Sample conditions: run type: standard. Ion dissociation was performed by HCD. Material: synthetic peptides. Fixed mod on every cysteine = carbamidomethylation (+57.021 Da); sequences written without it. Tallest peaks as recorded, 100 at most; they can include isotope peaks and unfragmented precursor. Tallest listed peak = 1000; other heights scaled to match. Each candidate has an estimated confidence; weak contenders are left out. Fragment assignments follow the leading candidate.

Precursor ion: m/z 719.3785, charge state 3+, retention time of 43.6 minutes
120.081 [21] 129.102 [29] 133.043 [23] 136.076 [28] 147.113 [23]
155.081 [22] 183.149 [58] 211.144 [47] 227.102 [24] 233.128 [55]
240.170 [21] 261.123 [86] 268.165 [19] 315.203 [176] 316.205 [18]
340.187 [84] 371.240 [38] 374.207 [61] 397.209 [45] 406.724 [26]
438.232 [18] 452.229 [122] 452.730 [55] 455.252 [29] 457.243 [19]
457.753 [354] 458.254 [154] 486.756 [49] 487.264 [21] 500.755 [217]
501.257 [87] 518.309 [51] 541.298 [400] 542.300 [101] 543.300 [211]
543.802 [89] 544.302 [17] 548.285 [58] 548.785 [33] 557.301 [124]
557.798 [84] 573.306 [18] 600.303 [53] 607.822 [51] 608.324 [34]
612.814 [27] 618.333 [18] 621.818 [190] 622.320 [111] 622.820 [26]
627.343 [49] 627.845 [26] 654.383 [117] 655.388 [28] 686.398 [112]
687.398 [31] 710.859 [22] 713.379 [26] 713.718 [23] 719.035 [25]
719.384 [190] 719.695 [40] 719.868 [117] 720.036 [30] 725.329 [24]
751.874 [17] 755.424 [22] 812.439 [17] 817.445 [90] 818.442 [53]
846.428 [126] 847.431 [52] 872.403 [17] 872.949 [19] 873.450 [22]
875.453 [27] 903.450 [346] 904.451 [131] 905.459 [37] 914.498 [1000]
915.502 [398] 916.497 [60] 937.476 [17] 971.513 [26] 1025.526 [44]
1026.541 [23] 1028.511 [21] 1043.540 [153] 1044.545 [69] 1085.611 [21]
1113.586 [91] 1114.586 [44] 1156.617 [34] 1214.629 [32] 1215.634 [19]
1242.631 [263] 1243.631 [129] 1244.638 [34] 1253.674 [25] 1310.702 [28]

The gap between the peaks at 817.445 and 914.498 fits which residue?
The gap equals 97.053 and corresponds to proline (P), which has a residue mass of 97.053.

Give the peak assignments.
147.113	y(1) +K
315.203	y(3) +PA
541.298	y(5) +PE
654.383	y(6) +L
817.445	y(7) +Y
914.498	y(8) +P
457.753	y(8)²⁺
1043.540	y(9) +E
1156.617	y(10) +L
1253.674	y(11) +P
627.343	y(11)²⁺
1310.702	y(12) +G
371.240	b(3) +LTR
518.309	b(4) +F
686.398	b(6) +PA
846.428	b(7) +C
903.450	b(8) +G
452.229	b(8)²⁺
500.755	b(9)²⁺ +P
1113.586	b(10) +L
557.301	b(10)²⁺
1242.631	b(11) +E
621.818	b(11)²⁺
751.874	b(13)²⁺ +PY
129.102	y(1)-H2O
1025.526	y(9)-H2O
618.333	y(11)-H2O²⁺
612.814	b(11)-H2O²⁺
875.453	a(8)
1214.629	a(11)
713.379	precursor-H2O³⁺
155.081	internal-GP
183.149	internal-PL-CO
211.144	internal-PL
227.102	internal-EP
233.128	internal-PY-CO
261.123	internal-PY
268.165	internal-GPL
340.187	internal-PLE
374.207	internal-PYL
397.209	internal-GPLE
600.303	internal-PLEPY
120.081	immonium F
133.043	immonium C(cam)
136.076	immonium Y
316.205	y(3) M+1
452.730	b(8)²⁺ M+1
458.254	y(8)²⁺ M+1
501.257	b(9)²⁺ M+1
542.300	y(5) M+1
557.798	b(10)²⁺ M+1
622.320	b(11)²⁺ M+1
622.820	b(11)²⁺ M+2
627.845	y(11)²⁺ M+1
655.388	y(6) M+1
687.398	b(6) M+1
713.718	precursor-H2O³⁺ M+1
818.442	y(7) M+1
847.431	b(7) M+1
904.451	b(8) M+1
905.459	b(8) M+2
915.502	y(8) M+1
1044.545	y(9) M+1
1114.586	b(10) M+1
1215.634	a(11) M+1
1243.631	b(11) M+1
1244.638	b(11) M+2

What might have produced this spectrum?
- LTRFPACGPLEPYLPEPAK | 99%

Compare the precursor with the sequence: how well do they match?
The error is 0.0 ppm relative to the theoretical m/z of 719.3785.